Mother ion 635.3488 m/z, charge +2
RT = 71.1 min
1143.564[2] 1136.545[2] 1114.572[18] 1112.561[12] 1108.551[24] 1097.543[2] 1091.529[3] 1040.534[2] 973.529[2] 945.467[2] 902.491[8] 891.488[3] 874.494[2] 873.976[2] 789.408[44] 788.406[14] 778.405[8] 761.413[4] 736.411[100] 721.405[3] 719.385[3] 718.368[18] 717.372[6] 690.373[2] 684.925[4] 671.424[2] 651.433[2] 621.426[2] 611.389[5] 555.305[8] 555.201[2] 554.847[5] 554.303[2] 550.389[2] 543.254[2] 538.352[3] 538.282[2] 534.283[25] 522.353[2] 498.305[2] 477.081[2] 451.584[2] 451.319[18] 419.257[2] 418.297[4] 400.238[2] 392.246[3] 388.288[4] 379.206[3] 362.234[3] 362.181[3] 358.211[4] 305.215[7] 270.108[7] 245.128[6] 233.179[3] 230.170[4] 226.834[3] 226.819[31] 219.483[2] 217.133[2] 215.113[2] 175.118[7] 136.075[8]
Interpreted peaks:
| m/z | ion |
|---|---|
| 175.12 | y1+ |
| 379.21 | y3+ |
| 736.41 | y6+ |
| 362.23 | b1+ |
| 419.26 | b2+ |
| 534.28 | b3+ |
| 778.41 | b5+ |
| 891.49 | b6+ |
| 215.11 | y2-NH3+ |
| 362.18 | y3-NH3+ |
| 719.39 | y6-NH3+ |
| 270.11 | int GDP |
| 358.21 | int PFI |
| 305.22 | cleaved tag |
First choice: [TMTpro]-GGDPFIFGR (confidence 0.99)
Mods: a TMTpro tag on the N-terminus
Chemical formula: C53[13C]7H89N13[15N]2O15
Matched intensity: 36%
Bond coverage: 6 of 8

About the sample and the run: Proteins were subjected to digestion with trypsin. The instrument used was Orbitrap Fusion Lumos.